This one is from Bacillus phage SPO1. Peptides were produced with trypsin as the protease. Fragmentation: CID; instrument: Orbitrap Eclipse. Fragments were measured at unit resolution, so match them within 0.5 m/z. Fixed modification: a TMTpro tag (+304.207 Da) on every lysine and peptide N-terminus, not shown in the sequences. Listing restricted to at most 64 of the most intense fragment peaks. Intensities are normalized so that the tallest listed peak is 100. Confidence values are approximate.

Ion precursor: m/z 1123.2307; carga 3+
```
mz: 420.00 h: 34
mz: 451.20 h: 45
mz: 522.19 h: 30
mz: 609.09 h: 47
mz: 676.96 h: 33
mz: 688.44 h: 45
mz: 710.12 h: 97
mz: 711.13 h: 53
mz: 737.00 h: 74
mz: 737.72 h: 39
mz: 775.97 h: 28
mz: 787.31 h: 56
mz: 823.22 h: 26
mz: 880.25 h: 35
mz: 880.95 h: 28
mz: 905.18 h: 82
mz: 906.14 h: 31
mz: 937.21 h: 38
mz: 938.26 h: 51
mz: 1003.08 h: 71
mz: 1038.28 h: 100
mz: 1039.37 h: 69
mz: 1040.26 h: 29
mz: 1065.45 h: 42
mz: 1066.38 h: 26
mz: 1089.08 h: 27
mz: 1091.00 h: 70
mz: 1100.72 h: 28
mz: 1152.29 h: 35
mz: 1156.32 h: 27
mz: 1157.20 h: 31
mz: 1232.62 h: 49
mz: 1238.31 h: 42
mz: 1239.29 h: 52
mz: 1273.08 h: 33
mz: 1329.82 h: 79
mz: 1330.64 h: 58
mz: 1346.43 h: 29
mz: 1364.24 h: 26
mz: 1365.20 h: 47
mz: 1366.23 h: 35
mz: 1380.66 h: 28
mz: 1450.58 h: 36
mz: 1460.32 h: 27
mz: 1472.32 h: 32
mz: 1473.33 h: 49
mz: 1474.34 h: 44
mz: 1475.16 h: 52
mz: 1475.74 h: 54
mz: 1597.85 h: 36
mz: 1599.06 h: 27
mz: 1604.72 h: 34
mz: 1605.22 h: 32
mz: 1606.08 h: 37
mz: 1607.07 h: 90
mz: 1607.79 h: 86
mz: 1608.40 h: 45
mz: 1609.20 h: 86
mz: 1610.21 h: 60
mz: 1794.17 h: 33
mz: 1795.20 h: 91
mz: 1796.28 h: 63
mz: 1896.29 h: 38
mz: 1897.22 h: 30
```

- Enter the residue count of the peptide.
  Residue count: 26.

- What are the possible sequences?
  DGSIVEWTGDEDADTPHSITNITSAK - 99%

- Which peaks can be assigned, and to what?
  1038.28: y7, 710.12: y4, 905.18: b6, 1329.82: b22++, 1039.37: y7 13C, 787.31: y12++, 711.13: y4 13C, 1475.16: y25++, 938.26: y15++, 609.09: y3, 1608.40: b12, 451.20: y1, 1238.31: y9, 1065.45: b17++, 937.21: y6, 880.25: y14++, 420.00: b1, 676.96: b4, 1273.08: b21++, 906.14: b6 13C, 522.19: y2, 1346.43: b10-H2O or y22++, 775.97: b5, 1156.32: b19-H2O++, 1364.24: b10, 823.22: y5

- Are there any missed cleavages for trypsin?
  Missed cleavages: none.

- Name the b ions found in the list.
  b1, b4, b5, b6, b10, b12, b17, b21 and b22.

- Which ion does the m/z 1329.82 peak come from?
  Peak m/z 1329.82 -> b22++: the first 22 residues (DGSIVEWTGDEDADTPHSITNI), charge 2+.